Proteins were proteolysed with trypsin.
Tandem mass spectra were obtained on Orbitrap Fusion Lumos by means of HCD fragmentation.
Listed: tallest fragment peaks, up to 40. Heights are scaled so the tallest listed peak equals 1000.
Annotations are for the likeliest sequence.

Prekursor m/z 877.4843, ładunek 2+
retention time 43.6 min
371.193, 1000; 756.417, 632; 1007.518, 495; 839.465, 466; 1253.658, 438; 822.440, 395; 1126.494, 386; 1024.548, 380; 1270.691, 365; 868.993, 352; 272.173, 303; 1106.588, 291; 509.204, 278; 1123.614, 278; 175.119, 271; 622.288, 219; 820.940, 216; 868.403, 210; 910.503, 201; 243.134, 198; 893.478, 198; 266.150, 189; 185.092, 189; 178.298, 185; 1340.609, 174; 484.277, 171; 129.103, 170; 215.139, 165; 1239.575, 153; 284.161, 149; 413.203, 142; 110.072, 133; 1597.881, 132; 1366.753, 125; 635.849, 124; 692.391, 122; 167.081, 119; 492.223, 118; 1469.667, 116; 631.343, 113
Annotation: y_1 175.12 | y_2 272.17 | y_7 839.47 | y_8 910.50 | y_9 1024.55 | y_10 1123.61 | y_11 1270.69 | y_11²⁺ 635.85 | y_12²⁺ 692.39 | y_13²⁺ 756.42 | y_14²⁺ 820.94 | b_2 243.13 | b_3 371.19 | b_4 484.28 | b_5 631.34 | y_7-NH3 822.44 | y_8-NH3 893.48 | y_9-NH3 1007.52 | y_10-NH3 1106.59 | y_11-NH3 1253.66 | y_12-NH3 1366.75 | a_2 215.14
ID: IEQIFVNAPAGWRPR
Confidence in the match: 99%
Calculated monoisotopic mass: 1752.9424 Da | Precursor mass error: +6.7 ppm | Explained intensity: 67% | Bonds covered: 10 of 14 | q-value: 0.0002 | Neutral mass: 1752.954 Da